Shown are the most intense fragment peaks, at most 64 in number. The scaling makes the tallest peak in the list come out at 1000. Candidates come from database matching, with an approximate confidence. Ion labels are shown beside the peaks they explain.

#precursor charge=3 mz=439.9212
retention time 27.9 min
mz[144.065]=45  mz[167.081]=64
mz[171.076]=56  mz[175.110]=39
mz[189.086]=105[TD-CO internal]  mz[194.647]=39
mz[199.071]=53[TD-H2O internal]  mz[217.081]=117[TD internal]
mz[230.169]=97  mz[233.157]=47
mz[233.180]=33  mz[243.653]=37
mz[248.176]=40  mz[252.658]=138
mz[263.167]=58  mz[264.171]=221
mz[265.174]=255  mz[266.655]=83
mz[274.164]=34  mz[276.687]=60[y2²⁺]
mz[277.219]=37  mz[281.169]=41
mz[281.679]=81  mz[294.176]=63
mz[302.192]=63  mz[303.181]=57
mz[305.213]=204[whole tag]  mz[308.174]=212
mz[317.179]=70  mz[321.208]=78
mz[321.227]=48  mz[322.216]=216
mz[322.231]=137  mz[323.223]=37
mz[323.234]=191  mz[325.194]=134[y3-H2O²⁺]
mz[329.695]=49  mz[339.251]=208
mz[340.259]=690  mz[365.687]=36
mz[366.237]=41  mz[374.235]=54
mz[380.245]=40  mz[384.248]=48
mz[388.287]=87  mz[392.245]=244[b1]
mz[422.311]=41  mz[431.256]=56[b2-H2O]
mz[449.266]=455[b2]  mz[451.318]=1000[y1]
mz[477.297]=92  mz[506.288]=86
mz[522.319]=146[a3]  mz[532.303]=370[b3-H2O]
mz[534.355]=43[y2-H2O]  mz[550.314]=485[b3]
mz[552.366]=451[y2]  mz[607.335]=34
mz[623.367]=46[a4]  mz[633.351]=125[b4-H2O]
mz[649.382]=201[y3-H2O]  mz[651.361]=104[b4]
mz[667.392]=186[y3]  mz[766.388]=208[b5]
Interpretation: [TMTpro]-SGTTDTK[TMTpro]
Assignment confidence: 99%
Mods: a TMTpro tag on the N-terminus and a TMTpro tag on K7; Molecular formula: C43[13C]14H98N10[15N]4O20; Calculated mass: 1316.7433 Da; Error: -1.2 ppm; Matched intensity: 54%; Cleavages seen: 6 of 6; Observed mass: 1316.742 Da; Order not shown by the fragments: none

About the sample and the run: Sample details: fraction: 1. Proteins were subjected to digestion with trypsin. Dissociation method: HCD.